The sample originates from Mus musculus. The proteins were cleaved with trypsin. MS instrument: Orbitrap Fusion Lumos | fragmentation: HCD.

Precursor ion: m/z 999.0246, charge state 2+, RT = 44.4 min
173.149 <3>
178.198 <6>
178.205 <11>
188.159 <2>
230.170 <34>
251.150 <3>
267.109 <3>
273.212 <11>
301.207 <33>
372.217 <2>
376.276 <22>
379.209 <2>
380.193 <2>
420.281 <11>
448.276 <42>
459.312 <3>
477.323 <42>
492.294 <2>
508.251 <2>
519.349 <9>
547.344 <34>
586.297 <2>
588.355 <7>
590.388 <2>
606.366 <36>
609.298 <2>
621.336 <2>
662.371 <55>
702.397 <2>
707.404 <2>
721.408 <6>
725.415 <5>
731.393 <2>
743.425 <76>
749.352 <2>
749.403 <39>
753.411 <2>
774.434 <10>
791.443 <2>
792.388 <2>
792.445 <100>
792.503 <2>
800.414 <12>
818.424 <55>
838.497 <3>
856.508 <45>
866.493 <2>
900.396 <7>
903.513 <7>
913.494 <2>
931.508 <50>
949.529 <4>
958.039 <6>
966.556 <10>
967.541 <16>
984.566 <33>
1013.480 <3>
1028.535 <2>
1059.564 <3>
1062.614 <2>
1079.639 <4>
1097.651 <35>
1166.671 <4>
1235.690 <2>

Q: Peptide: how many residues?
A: 13 residues long.

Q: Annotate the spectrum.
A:
376.276 y1
477.323 y2
606.366 y3
743.425 y4
856.508 y5
984.566 y6
1097.651 y7
301.207 b1
448.276 b2
547.344 b3
662.371 b4
749.403 b5
900.396 b6
1013.480 b7
459.312 y2-H2O
588.355 y3-H2O
725.415 y4-H2O
838.497 y5-H2O
966.556 y6-H2O
967.541 y6-NH3
1079.639 y7-H2O
731.393 b5-H2O
273.212 a1
420.281 a2
519.349 a3
721.408 a5
251.150 int. LH
267.109 int. HE
379.209 int. QLH
380.193 int. LHE
492.294 int. LQLH
508.251 int. QLHE
230.170 intact tag

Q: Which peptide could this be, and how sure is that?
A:
1. [+229.1629]-AFVDSC[+47.9847]LQLHETK[+229.1629] - 90%